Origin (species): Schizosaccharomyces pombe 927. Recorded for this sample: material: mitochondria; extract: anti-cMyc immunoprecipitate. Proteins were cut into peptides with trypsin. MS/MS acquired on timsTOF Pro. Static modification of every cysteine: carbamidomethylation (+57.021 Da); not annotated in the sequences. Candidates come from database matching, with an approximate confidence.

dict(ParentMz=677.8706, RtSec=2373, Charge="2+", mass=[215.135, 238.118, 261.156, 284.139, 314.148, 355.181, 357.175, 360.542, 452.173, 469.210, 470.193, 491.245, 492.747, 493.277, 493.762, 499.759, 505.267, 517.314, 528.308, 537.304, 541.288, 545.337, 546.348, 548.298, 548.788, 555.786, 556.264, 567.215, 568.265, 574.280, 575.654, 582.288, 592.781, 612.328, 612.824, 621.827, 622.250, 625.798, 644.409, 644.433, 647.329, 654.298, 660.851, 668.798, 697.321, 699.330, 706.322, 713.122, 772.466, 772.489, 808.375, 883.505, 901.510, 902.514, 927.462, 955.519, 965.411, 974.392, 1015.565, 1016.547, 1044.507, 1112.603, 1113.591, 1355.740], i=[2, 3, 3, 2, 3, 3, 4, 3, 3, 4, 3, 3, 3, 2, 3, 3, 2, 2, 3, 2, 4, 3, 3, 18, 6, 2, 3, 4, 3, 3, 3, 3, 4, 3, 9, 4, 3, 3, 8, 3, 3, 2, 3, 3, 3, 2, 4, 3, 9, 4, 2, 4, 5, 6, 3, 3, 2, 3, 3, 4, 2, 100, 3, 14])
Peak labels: y4 = 545.34 | y5 +V = 644.41 | y6 +Q = 772.47 | y7 +E = 901.51 | y9 +PN = 1112.60 | y4-NH3 = 528.31 | y7-H2O = 883.51 | y9-NH3(2+) = 548.30 | y10-H2O(2+) = 612.33 | internal EQV = 357.18
Putative IDs:
1. LEPNEQVELRK (confidence 0.99)
Elemental formula: C58H99N17O20; Monoisotopic mass: 1353.7252 Da; Precursor error: +1.0 ppm; Bond coverage: 5 of 10; Protein: Phospholipid-transporting ATPase dnf2 (dnf2, Q09891); Precursor neutral mass: 1353.727 Da